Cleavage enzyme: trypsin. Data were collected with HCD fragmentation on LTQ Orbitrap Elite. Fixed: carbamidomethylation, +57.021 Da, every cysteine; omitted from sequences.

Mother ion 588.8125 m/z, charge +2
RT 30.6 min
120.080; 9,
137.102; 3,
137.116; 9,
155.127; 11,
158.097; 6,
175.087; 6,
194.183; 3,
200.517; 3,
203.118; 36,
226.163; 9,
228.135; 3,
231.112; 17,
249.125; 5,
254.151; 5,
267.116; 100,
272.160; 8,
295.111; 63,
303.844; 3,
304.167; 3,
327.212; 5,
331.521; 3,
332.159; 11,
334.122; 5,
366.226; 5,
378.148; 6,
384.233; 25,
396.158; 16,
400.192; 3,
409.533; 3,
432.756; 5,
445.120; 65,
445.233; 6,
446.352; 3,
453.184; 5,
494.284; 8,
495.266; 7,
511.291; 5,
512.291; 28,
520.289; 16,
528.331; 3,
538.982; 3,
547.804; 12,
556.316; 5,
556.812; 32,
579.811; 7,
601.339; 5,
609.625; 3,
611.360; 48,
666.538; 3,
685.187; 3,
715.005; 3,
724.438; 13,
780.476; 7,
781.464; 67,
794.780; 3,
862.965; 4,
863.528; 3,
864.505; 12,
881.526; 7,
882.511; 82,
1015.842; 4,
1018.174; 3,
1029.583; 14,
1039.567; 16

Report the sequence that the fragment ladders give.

Given a precursor m/z of 588.8125 and a charge of 2+, the neutral mass equals 1175.610 Da.

Starting from water plus a proton (19.018), the y series reads from the C-terminus:
y1 155.127: +136.109 = K(+8.01)
y2 226.163: +71.036 = A
y3 327.212: +101.049 = T
y4 384.233: +57.021 = G
y5 512.291: +128.058 = Q
y6 611.360: +99.069 = V
y7 724.438: +113.078 = L/I
y8 781.464: +57.026 = G
y9 882.511: +101.047 = T
y10 1029.583: +147.072 = F
Difference between MH+ and the last y ion: 147.03 = M(+15.99)

The b series is read from the N-terminus and starts from a proton (1.007):
b2 295.111: +294.104 = a gap, perhaps F + M(+15.99), or M + Y
b3 396.158: +101.047 = T
b4 453.184: +57.026 = G

It matches M[Oxidation]FTGIVQGTAK[Label:13C(6)15N(2)], which is 1175.610 Da by calculation. The masses do not tell L from I, so that choice is not read from the ladders.

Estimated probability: 0.99
Ion assignments:
120.08: imm F
137.12: y1-H2O
155.13: y1
226.16: y2
228.14: internal VQ
231.11: b2-CH4SO
249.13: internal FT
254.15: internal TGI-H2O
267.12: a2
272.16: internal TGI
295.11: b2
327.21: y3
332.16: b3-CH4SO
366.23: y4-H2O
378.15: b3-H2O
384.23: y4
396.16: b3
432.76: y9-H2O++
453.18: b4
494.28: y5-H2O
495.27: y5-NH3
512.29: y5
556.81: parent-CH4SO++
579.81: parent-H2O++
611.36: y6
724.44: y7
781.46: y8
864.51: y9-H2O
882.51: y9
1029.58: y10